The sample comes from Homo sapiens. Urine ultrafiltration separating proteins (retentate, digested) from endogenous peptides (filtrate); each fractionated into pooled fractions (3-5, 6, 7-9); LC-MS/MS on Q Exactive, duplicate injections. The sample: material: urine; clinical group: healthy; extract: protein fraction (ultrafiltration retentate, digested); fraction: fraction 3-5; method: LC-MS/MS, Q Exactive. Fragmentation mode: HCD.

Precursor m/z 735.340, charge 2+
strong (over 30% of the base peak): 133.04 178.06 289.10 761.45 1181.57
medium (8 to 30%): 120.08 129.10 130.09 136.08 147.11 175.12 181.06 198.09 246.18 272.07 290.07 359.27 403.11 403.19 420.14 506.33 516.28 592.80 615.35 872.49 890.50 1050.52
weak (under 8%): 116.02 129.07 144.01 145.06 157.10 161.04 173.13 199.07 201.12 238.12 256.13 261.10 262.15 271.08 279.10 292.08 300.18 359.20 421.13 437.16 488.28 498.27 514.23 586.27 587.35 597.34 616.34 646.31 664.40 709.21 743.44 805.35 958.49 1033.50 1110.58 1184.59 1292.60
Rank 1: C[Carbamidomethyl]QMC[Carbamidomethyl]EPGTFLVK [highly likely, 90%]
Molecular formula: C62H100N16O19S3; Calculated monoisotopic mass: 1468.6513 Da; Explained intensity: 67%; Backbone bonds with an ion: 9 of 11; From protein: CD27 antigen (CD27, P26842); Species: Homo sapiens; Precursor neutral mass: 1468.665 Da
Fragment assignments:
147.11  y1
246.18  y2
359.27  y3
506.33  y4
664.40  y6
761.45  y7
890.50  y8
1050.52  y9
1181.57  y10
289.10  b2
420.14  b3
709.21  b5
129.10  y1-H2O
130.09  y1-NH3
743.44  y7-H2O
872.49  y8-H2O
1033.50  y9-NH3
1292.60  y11-NH3
646.31  y11-H2O²⁺
271.08  b2-H2O
272.07  b2-NH3
403.11  b3-NH3
133.04  a1
261.10  a2
238.12  PGT-H2O internal
256.13  PGT internal
292.08  MC[Carbamidomethyl] internal
403.19  PGTF internal
516.28  PGTFL internal
615.35  PGTFLV internal
120.08  imm(F)